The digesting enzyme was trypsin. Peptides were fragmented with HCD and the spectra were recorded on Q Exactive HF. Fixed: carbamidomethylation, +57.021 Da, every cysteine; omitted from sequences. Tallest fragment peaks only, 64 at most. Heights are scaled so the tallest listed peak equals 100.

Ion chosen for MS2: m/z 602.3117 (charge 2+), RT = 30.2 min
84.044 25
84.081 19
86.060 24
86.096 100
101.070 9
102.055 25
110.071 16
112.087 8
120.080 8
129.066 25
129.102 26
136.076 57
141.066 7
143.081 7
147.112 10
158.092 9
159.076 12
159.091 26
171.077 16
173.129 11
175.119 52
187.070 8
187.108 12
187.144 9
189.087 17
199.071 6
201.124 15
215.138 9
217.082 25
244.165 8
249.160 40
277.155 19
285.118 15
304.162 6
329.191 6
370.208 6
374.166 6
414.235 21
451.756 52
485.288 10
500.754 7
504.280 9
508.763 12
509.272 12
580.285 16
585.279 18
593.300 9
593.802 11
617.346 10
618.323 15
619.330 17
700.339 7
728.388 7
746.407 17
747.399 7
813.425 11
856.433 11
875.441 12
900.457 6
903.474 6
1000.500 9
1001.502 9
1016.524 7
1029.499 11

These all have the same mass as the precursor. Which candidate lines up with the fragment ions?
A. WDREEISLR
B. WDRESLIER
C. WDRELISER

WDRELISER, candidate C.

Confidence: 99%
Interpreted peaks: 84.04 is imm. E-H2O; 86.10 is imm. L/I; 102.06 is imm. E; 112.09 is imm. R-NH3; 158.09 is y1-NH3; 159.09 is imm. W; 175.12 is y1; 304.16 is y2; 374.17 is y3-NH3; 451.76 is y7 2+; 500.75 is y8-NH3 2+; 504.28 is y4; 509.27 is y8 2+; 593.30 is precursor-H2O 2+; 593.80 is precursor-NH3 2+; 700.34 is b5; 728.39 is y6-H2O; 746.41 is y6; 813.43 is b6; 900.46 is b7; 1000.50 is y8-NH3; 1001.50 is a8; 1029.50 is b8